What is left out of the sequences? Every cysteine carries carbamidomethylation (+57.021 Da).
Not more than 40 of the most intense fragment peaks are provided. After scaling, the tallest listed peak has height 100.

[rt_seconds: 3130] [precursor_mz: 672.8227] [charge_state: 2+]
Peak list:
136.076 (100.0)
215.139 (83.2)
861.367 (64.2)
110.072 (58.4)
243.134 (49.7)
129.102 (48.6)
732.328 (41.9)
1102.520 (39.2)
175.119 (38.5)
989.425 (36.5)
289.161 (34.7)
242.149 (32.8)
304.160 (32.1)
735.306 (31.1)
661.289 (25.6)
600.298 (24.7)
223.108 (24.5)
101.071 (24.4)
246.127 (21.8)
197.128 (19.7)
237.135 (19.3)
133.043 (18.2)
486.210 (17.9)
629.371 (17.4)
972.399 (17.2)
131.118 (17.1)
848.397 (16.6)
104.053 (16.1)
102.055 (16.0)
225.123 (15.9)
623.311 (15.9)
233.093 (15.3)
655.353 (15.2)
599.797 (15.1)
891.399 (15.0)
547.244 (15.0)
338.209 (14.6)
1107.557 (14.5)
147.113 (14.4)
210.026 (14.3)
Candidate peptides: {"EILQEANQDER": "99%"}
Chemical formula: C54H89N17O23 | Precursor mass error: -0.7 ppm | Share of listed intensity explained: 50% | Backbone bonds with an ion: 8 of 10 | From protein: Uncharacterized protein (NEMVEDRAFT_v1g238216, A7RH34) | Position in protein: 268-278 | Taxon: Nematostella vectensis
Peak assignments: 175.119 (y(1)), 304.160 (y(2)), 547.244 (y(4)), 661.289 (y(5)), 732.328 (y(6)), 861.367 (y(7)), 989.425 (y(8)), 1102.520 (y(9)), 243.134 (b(2)), 972.399 (y(8)-NH3), 486.210 (y(8)-H2O^2), 599.797 (y(10)-NH3^2), 225.123 (b(2)-H2O), 338.209 (b(3)-H2O), 102.055 (a(1)), 215.139 (a(2)), 242.149 (int LQ), 101.071 (Imm-Q)

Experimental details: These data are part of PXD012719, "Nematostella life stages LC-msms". Species sampled: Nematostella vectensis. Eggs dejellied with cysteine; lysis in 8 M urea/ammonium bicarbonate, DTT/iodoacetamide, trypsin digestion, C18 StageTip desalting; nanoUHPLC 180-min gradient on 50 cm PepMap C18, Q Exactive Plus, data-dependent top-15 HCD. Peptides were generated by digestion with trypsin. Fragmented by HCD.